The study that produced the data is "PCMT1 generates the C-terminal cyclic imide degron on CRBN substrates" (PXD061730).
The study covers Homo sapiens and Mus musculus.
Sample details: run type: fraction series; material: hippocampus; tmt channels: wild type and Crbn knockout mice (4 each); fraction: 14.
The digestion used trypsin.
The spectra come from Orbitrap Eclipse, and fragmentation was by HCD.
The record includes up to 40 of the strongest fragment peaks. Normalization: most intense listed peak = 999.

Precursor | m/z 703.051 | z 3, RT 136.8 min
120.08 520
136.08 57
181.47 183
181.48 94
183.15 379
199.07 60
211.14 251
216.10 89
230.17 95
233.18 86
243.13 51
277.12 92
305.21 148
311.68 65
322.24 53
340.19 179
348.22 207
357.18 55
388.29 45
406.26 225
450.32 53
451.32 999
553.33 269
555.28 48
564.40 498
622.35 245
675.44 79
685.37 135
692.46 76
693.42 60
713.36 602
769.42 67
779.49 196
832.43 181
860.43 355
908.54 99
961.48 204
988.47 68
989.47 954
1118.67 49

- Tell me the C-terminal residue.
  Lysine, K.

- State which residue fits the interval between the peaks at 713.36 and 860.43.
  Taking the difference yields 147.07, in agreement with phenylalanine (F), residue mass 147.07.

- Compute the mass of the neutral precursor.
  It is 2106.131 Da, since (m/z − 1.00728) × 3 gives that value.

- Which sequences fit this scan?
  #1 (+304.21)-TFC(+57.02)FEPLESQIK(+304.21) [0.99]

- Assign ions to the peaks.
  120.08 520 imm F
136.08 57 ?
181.47 183 ?
181.48 94 ?
183.15 379 internal PL-CO
199.07 60 ?
211.14 251 internal PL
216.10 89 internal SQ
230.17 95 ?
233.18 86 ?
243.13 51 internal LE
277.12 92 internal FE
305.21 148 whole tag
311.68 65 ?
322.24 53 ?
340.19 179 internal EPL
348.22 207 ?
357.18 55 ?
388.29 45 ?
406.26 225 b1
450.32 53 ?
451.32 999 y1
553.33 269 b2
555.28 48 internal PLESQ
564.40 498 y2
622.35 245 ?
675.44 79 y3-NH3
685.37 135 a3
692.46 76 y3
693.42 60 ?
713.36 602 b3
769.42 67 ?
779.49 196 y4
832.43 181 a4
860.43 355 b4
908.54 99 y5
961.48 204 a5
988.47 68 ?
989.47 954 b5
1118.67 49 y7

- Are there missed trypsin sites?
  None.